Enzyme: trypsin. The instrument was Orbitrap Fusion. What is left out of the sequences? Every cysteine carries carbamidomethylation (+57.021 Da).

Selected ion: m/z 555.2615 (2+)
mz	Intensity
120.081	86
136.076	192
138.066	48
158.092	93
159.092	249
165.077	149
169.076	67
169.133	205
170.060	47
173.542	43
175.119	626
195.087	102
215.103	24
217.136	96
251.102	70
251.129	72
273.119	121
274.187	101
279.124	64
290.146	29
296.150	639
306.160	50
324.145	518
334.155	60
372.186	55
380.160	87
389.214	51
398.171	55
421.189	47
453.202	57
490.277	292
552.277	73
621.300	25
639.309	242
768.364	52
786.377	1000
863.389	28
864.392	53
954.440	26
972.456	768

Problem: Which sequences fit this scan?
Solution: HWFSYVDR (99%)

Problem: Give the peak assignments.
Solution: 120.081 F immonium, 136.076 Y immonium, 158.092 y1-17, 159.092 W immonium, 175.119 y1, 215.103 internal VD, 251.102 internal SY, 273.119 y2-17, 290.146 y2, 296.150 a2, 306.160 internal WF-28, 324.145 b2, 334.155 internal WF, 372.186 y3-17, 380.160 internal FSY-18, 389.214 y3, 398.171 internal FSY, 421.189 internal WFS, 453.202 b3-18, 552.277 y4, 621.300 y5-18, 639.309 y5, 768.364 y6-18, 786.377 y6, 954.440 y7-18, 972.456 y7

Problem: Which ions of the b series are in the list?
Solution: b2.

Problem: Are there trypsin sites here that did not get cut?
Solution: Missed sites: 0.